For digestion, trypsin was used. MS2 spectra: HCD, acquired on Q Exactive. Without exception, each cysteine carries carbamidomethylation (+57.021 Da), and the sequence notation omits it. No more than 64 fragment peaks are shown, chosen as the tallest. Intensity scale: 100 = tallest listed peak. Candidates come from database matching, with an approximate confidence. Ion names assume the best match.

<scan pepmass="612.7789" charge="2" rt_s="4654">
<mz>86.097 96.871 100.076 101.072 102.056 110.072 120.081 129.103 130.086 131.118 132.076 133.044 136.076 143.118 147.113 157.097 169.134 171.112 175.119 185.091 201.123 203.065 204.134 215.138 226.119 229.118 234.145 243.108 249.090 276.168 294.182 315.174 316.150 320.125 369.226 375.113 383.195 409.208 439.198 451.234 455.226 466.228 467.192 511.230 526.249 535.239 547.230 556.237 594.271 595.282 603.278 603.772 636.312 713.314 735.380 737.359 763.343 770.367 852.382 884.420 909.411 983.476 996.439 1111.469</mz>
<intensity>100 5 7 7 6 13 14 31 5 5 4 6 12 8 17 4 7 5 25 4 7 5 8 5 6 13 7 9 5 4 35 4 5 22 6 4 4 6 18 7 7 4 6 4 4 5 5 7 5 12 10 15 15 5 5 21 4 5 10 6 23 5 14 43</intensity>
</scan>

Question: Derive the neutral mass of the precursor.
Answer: (m/z − 1.00728) × 2 = 1223.543 Da.

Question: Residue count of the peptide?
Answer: Residues: 11.

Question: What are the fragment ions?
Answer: {"175.12": "y_1 +R", "451.23": "y_3 +FE", "636.31": "y_5 +GQ", "737.36": "y_6 +T", "852.38": "y_7 +D", "909.41": "y_8 +G", "996.44": "y_9 +S", "1111.47": "y_10 +N[Deamidated]", "556.24": "y_10^2", "229.12": "b_2 +IN[Deamidated]", "316.15": "b_3 +S", "547.23": "y_10-H2O^2", "201.12": "a_2", "603.77": "p-H2O^2", "203.07": "int N[Deamidated]S", "375.11": "int N[Deamidated]SGD", "86.10": "Imm-L/I", "101.07": "Imm-Q", "102.06": "Imm-E", "120.08": "Imm-F"}

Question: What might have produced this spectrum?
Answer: IN[Deamidated]SGDTGQFER [0.99]

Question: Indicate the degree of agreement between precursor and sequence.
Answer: Error +1.1 ppm vs. calculated m/z 612.7782.

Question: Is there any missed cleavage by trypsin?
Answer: Zero missed sites.

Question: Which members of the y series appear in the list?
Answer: y1, y3, y5, y6, y7, y8, y9 and y10.